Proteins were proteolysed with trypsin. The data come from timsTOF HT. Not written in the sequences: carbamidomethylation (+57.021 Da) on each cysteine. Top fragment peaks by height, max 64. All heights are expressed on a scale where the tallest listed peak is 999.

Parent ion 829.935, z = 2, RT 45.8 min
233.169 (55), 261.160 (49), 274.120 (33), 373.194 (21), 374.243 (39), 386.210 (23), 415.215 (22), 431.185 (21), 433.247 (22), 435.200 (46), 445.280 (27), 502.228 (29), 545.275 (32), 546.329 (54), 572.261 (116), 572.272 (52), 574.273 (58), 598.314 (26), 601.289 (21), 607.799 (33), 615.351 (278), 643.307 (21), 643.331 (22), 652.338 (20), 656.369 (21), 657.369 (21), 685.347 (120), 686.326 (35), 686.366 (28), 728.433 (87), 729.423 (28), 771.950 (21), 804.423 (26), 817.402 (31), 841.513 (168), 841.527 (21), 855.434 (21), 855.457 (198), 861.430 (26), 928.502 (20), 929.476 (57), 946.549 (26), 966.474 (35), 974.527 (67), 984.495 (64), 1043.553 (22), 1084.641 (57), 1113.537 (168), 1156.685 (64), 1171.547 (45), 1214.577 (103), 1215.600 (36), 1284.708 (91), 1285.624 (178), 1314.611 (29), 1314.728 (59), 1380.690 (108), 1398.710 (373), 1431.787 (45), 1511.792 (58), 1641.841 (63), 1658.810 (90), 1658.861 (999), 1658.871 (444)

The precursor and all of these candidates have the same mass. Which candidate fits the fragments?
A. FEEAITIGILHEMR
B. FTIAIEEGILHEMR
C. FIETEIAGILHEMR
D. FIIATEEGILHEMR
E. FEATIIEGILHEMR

Option D.

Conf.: very strong
Matched peaks:
a(2)	233.17
b(2)	261.16
b(3)	374.24
y(3)	435.20
b(4)	445.28
b(5)	546.33
y(4)	572.26
y(10)(2+)	607.80
y(11)(2+)	643.31
b(6)-18	657.37
y(5)	685.35
b(7)	804.42
y(7)	855.46
b(8)	861.43
y(8)-18	966.47
b(9)	974.53
y(8)	984.50
y(9)	1113.54
y(10)	1214.58
y(11)	1285.62
y(12)-18	1380.69
y(12)	1398.71
y(13)	1511.79
precursor	1658.86